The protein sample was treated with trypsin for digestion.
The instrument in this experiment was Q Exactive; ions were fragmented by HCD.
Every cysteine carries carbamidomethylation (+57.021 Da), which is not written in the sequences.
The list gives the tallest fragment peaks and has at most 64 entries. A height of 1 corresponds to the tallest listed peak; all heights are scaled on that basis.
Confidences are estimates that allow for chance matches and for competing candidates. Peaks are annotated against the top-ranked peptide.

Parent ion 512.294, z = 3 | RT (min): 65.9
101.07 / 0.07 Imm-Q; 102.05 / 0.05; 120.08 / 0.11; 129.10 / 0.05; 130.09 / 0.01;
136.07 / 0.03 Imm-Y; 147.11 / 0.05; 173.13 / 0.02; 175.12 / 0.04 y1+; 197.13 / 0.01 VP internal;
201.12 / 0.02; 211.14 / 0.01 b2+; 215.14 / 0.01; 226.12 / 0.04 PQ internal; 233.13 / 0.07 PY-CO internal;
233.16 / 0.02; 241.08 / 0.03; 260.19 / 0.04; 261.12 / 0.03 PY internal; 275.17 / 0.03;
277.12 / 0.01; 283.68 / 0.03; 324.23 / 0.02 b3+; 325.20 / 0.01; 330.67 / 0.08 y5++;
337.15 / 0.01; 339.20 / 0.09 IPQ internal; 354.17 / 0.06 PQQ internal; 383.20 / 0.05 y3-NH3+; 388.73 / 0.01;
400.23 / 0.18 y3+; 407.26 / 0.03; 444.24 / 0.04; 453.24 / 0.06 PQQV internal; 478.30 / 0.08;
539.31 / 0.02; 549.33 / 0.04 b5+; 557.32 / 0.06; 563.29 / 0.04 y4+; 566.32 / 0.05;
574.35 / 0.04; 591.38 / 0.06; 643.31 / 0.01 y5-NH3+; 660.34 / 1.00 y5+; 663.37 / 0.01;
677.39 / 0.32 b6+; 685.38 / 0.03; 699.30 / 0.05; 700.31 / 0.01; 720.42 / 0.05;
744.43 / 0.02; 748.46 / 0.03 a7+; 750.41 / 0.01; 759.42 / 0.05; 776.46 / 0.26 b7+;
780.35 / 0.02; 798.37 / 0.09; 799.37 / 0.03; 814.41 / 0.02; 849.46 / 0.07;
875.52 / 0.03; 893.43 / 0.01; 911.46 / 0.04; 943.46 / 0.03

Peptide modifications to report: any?
No.

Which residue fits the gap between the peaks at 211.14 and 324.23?
The gap comes to 113.09. The residue that fits is leucine or isoleucine (L/I), residue mass 113.08.

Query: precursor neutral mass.
1533.860 Da. Working: subtract the proton mass 1.00728 from the m/z, then multiply by 3.

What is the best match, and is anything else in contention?
LPIPQQVVPYPQR
Confidence in the match: very high
Competing matches: nothing close

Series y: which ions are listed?
y1, y3, y4 and y5.

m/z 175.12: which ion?
Peak at m/z 175.12, assigned y1+: the last residue (R), charge 1+.